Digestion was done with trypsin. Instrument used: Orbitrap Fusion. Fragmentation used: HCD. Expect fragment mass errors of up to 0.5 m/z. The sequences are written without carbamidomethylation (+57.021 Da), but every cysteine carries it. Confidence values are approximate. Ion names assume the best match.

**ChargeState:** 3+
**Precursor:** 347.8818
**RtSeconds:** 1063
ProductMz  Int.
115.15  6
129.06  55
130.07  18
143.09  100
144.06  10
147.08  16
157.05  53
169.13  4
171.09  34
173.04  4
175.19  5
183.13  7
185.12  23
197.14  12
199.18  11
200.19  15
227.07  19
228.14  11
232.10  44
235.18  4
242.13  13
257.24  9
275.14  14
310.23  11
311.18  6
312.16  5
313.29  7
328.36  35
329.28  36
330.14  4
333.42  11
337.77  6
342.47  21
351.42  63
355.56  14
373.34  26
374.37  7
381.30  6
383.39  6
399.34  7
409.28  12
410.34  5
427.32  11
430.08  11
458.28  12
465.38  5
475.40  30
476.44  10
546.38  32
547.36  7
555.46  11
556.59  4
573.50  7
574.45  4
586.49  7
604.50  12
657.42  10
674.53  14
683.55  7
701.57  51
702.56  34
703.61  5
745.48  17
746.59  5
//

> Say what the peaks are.
y_1 = 147.08, y_2 = 275.14, y_4 = 475.40, y_5 = 604.50, y_6++ = 351.42, b_2 = 171.09, b_3 = 242.13, y_1-H2O = 129.06, y_2-H2O = 257.24, y_4-NH3 = 458.28, y_8-H2O++ = 427.32, a_2 = 143.09, y_4 isotope = 476.44

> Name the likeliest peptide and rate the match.
VAAVPETVKK [0.99]

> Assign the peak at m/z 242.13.
It is b_3 at m/z 242.13: the first 3 residues (VAA), charge 1+.

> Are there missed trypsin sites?
1 left uncut: after K9.

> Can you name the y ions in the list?
y1, y2, y4, y5 and y6.

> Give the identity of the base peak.
m/z 143.09 = a_2; the first 2 residues (VA), charge 1+, minus CO.